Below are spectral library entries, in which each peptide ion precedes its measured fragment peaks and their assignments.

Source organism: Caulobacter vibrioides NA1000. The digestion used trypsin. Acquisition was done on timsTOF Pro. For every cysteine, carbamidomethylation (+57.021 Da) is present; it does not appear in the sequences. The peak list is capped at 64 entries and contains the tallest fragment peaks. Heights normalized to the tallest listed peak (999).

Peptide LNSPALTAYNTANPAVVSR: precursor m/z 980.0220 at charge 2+
256.128 38 int SPA
262.138 24
262.149 23 y2
306.180 34
327.132 19
353.149 31
361.219 137 y3
365.219 31
394.209 20 b4-H2O
412.225 20 b4
422.201 20
460.291 56 y4
466.233 27 b5-NH3
483.256 39 b5
529.278 25
551.345 21
568.349 69 a6
578.324 76 b6-H2O
596.342 68 b6
628.375 268 y6
669.397 28 a7
679.382 21 b7-H2O
681.357 28
697.387 62 b7
707.354 20
721.431 121
730.392 24 y14-NH3^2+
740.434 22 a8
742.424 67 y7
748.341 34
768.424 96 b8
787.406 34
813.483 34
814.425 29 y16-NH3^2+
822.938 101 y16^2+
832.413 19
857.437 25 y17-H2O^2+
858.449 28
875.451 20
899.467 24
914.501 46 y9
915.445 23
915.515 68
931.490 25 b9
972.014 117
1016.962 30
1017.503 33
1028.525 74 b10-NH3
1028.557 87 y10
1029.578 25
1129.553 26 b11-NH3
1191.600 48 y11
1192.629 22
1193.610 33
1262.640 55 y12
1262.659 70
1363.691 63 y13
1476.808 19 y14
1625.911 91
1645.867 202
1731.905 173 y17
1941.014 169
1959.029 999 precursor
1961.985 69
Probability correct: 0.99

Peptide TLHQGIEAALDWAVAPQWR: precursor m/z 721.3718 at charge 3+
348.188 72
362.200 62
443.196 131
453.530 97
461.738 163
482.225 93
483.422 109
492.749 83
492.872 113
507.773 79
538.290 34
542.302 77
552.267 95
581.233 123
586.310 578 y4
586.353 93
607.848 199
617.986 169
636.312 107
646.849 72
657.346 999 y5
659.362 70
668.838 113
676.378 151
694.846 119 b13-H2O^2+
695.840 163
731.389 93
753.894 97
756.415 324 y6
757.377 46
758.417 155
760.601 79
774.288 72
779.399 68 b7
805.432 72
816.403 64
827.446 346 y7
837.428 93 b16^2+
839.432 72
852.462 30
885.464 79
921.485 246 b9
924.478 97
925.138 26
926.482 85
998.918 133
1013.536 62 y8
1013.566 93
1014.524 36
1034.556 58 b10
1035.555 83
1063.545 52
1105.483 87
1129.562 185
1149.611 62 b11
1336.664 117
1406.701 642 b13
Probability correct: 0.90

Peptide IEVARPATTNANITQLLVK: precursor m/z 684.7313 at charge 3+
215.128 67
215.137 122 a2
243.127 159
243.135 109 b2
246.179 69 y2
311.174 65
343.198 61 int ITQ
423.208 68
479.591 128
485.230 65
494.187 66
506.263 79
527.288 207 b10^2+
532.296 65
546.644 61
552.303 128 b5-NH3
563.285 62
569.343 95 b5
569.358 96
570.330 100
570.350 119
598.312 70
600.403 297 y5
611.314 234 b12-NH3^2+
659.378 65
667.049 69
668.432 66
676.362 65 b13^2+
701.454 999 y6
717.359 68
718.392 116 b14-NH3^2+
737.430 77 b7
766.393 129
783.446 74
814.540 145 y7
839.447 105
847.497 88 y16-NH3^2+
883.507 68
888.508 135
897.457 119
904.508 64
905.021 352
911.559 73 y8-NH3
928.585 218 y8
929.473 62
939.494 82
939.530 73 b9
940.555 84
968.936 63
999.611 111 y9
1009.616 72
1053.573 119 b10
1096.618 86 y10-NH3
1124.612 583 b11
1698.866 281
1710.975 430 y16
1793.011 163
1793.027 163 y17-NH3
1810.049 657 y17
1810.951 228
1922.078 210 y18-NH3
1939.095 537 y18
2017.129 238
2035.151 156
Probability correct: 0.99

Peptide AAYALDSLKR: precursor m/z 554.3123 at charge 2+
207.113 25 int AY-CO
229.120 15 int LD
235.104 60
235.109 69 int AY
243.185 21
246.147 25
246.154 12
251.143 12
252.671 20
256.162 15
261.123 37
286.189 12 y2-NH3
287.187 12
303.167 12
306.144 356 b3
320.194 11
349.190 30 a4
357.723 12
369.183 13
374.208 20
377.182 131 b4
383.228 15
387.190 17 int ALDS
393.240 15
403.164 16
416.297 87 y3
419.186 12
419.226 39 int AYAL
446.245 18
447.242 13
454.268 11
456.746 19
462.272 21 a5
463.218 30 int YALD
486.305 34 y4-NH3
490.266 20 b5
501.274 11
503.330 464 y4
518.794 64 y9^2+
545.309 81 precursor-H2O^2+
557.343 14
574.351 13
600.332 67
600.355 12
605.289 17 b6
610.363 11
617.333 15
618.357 768 y5
713.427 12 y6-H2O
714.430 18
731.441 999 y6
767.436 21
785.454 52 y7-NH3
802.477 836 y7
812.452 28
947.520 47
949.503 14
951.502 15
951.529 13
965.543 900 y8
965.566 16
1036.575 50 y9
1045.587 31
1107.616 304 precursor
Probability correct: 0.99